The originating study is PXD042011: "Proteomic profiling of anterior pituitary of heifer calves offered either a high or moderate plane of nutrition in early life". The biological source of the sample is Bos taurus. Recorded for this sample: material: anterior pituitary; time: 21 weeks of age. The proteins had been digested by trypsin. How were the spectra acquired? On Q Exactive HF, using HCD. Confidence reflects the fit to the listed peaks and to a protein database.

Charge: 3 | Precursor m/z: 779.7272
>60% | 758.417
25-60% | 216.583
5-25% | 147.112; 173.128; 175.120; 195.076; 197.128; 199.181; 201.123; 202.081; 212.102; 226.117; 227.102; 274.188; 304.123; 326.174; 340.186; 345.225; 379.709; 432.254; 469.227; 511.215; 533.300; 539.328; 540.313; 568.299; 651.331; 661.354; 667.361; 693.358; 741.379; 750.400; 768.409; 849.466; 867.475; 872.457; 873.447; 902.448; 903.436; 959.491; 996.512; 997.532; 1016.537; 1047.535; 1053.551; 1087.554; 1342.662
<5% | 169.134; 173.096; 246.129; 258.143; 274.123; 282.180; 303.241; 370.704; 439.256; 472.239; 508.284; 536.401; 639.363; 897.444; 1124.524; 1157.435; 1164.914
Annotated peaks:
  175.12 y1
  274.19 y2
  345.23 y3
  432.25 y4
  533.30 y5
  661.35 y6
  758.42 y7
  379.71 y7²⁺
  872.46 y8
  959.49 y9
  197.13 b2
  326.17 b3
  439.26 b4
  568.30 b5
  667.36 b6
  768.41 b7
  867.48 b8
  996.51 b9
  1053.55 b10
  741.38 y7-NH3
  370.70 y7-H2O²⁺
  750.40 b7-H2O
  849.47 b8-H2O
  169.13 a2
  173.13 internal VT-CO
  201.12 internal VT
  202.08 internal NS
  212.10 internal PN
  226.12 internal PQ
  227.10 internal PE
  258.14 internal SAV
  340.19 internal PEI
  469.23 internal PEIE
Top candidate: VPEIEVTVEGPNNSNPQTSAVR, 0.99
Formula: C98H161N29O37
Share of listed intensity explained: 67%
Cleavages seen: 18 of 21
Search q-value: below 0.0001
Species: Bos taurus
Measured neutral mass: 2336.160 Da
Order not fixed by the main ion series: V1-P2, P11-N13